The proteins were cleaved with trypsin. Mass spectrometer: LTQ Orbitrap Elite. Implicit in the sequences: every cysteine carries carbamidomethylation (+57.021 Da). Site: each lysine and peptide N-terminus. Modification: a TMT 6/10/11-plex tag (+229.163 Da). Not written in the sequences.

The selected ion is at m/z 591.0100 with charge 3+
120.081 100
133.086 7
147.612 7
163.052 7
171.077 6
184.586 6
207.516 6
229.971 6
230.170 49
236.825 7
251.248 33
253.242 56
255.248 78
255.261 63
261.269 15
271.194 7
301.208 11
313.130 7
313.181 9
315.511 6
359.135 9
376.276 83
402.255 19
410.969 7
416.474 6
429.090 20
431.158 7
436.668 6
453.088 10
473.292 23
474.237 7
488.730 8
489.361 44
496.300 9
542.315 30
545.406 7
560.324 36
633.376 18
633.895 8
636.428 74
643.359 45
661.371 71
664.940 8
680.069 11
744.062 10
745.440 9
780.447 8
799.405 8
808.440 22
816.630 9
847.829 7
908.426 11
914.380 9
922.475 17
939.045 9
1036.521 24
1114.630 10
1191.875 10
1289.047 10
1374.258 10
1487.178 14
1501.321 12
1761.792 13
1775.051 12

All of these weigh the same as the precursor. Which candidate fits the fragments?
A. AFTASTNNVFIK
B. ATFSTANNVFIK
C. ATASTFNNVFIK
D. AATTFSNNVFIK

Answer: C
Matches (b and y ions) = 7 for A, 8 for B, 11 for C and 8 for D.

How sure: 0.99
Peaks accounted for:
120.081,imm F
230.170,tag ion
301.208,b(1)
376.276,y(1)
402.255,b(2)
473.292,b(3)
489.361,y(2)
542.315,b(4)-H2O
560.324,b(4)
633.376,a(5)
636.428,y(3)
643.359,b(5)-H2O
661.371,b(5)
780.447,a(6)
808.440,b(6)
922.475,b(7)
1036.521,b(8)